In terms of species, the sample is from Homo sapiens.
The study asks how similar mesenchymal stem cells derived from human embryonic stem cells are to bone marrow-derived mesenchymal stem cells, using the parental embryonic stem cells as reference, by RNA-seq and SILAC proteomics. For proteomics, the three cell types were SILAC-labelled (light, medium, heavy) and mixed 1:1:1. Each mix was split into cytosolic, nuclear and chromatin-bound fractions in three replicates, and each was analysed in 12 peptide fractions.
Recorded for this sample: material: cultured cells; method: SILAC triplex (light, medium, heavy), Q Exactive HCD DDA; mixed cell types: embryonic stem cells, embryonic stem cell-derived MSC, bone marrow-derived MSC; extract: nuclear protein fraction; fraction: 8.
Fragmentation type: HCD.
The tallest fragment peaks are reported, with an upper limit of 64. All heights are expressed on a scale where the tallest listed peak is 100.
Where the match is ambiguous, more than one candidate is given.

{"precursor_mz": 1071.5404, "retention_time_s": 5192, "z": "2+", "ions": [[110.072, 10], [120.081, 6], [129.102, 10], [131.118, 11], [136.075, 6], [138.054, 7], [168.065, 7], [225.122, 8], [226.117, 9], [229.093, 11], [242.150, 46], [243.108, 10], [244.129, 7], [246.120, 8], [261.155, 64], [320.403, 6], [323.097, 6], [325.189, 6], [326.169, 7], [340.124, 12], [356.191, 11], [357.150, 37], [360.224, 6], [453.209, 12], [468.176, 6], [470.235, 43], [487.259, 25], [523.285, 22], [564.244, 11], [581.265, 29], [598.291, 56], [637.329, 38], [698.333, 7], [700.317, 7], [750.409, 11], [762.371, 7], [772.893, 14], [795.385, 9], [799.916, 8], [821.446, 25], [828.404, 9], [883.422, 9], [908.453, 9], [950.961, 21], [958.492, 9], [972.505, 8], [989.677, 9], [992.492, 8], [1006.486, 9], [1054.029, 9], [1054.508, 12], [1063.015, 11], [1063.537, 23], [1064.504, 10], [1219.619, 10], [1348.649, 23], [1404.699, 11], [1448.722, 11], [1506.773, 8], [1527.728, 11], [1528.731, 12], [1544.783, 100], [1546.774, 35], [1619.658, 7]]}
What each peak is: [(261.155, "y2"), (360.224, "y3"), (523.285, "y4"), (637.329, "y5"), (750.409, "y6"), (821.446, "y7"), (958.492, "y8"), (1219.619, "y10"), (1348.649, "y11"), (1544.783, "y13"), (772.893, "y13^2"), (950.961, "y16^2"), (242.150, "b2"), (356.191, "b3"), (470.235, "b4"), (598.291, "b5"), (129.102, "y1-18"), (244.129, "y2-17"), (828.404, "y14-17^2"), (1006.486, "y17-17^2"), (225.122, "b2-17"), (453.209, "b4-17"), (581.265, "b5-17"), (883.422, "b15-17^2"), (1063.015, "prec-17^2"), (226.117, "internal-QP"), (229.093, "internal-NN"), (243.108, "internal-QN"), (326.169, "internal-PVE"), (357.150, "internal-QNN"), (110.072, "immonium H"), (120.081, "immonium F"), (136.075, "immonium Y")]
Plausible peptides:
1) LQNNQPVEFNHAINYVNK (prob. 0.99)
Molecular formula: C95H144N28O29; Share of listed intensity explained: 68%; Cleavages seen: 13 of 17; From protein: Paired amphipathic helix protein Sin3a (SIN3A, Q96ST3); Location: 296-313; Organism: Homo sapiens; Precursor neutral mass: 2141.066 Da; Order taken from the database: L1-Q2, P6-V7, F9-N10, N17-K18